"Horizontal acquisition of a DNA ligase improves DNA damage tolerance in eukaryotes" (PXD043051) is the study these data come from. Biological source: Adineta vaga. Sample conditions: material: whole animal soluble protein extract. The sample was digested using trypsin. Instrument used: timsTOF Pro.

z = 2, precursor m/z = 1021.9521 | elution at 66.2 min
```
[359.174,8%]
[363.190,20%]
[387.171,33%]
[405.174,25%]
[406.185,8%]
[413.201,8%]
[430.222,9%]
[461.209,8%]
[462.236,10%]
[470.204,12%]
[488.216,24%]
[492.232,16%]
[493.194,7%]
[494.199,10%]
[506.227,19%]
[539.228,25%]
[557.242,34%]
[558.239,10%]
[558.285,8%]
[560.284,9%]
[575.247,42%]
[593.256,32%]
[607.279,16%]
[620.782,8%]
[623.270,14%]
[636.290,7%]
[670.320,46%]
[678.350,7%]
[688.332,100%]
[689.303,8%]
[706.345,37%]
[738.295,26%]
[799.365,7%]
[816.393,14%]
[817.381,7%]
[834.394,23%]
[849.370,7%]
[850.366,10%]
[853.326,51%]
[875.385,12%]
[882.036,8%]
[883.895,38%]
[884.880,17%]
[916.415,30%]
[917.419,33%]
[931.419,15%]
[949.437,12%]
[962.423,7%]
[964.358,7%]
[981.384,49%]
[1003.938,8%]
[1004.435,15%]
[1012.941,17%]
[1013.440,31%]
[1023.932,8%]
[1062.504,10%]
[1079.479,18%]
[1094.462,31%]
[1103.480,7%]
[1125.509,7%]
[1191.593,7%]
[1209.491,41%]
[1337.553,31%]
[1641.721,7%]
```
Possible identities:
- EFQTSIQDLQDDMESEK [99%]
PTMs: none | Formula: C84H131N21O36S | Theoretical neutral mass: 2041.8786 Da | Error: +5.4 ppm | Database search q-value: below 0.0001
Peak assignments:
688.332 b6-H2O
853.326 y7
981.384 y8
575.247 b5-H2O
1209.491 y10
883.895 y15++
706.345 b6
387.171 b3-H2O
593.256 b5
1013.440 parent-NH3++
1337.553 y11
1094.462 y9
738.295 y6
405.174 b3
539.228 y9-NH3++
488.216 b4-H2O
834.394 b7
363.190 y3
506.227 b4
1012.941 parent-H2O++
492.232 y4
931.419 b8-H2O
623.270 y5
816.393 b7-H2O
875.385 y15-NH3++
949.437 b8
1062.504 b9
689.303 b6-NH3
964.358 y8-NH3
817.381 b7-NH3
678.350 a6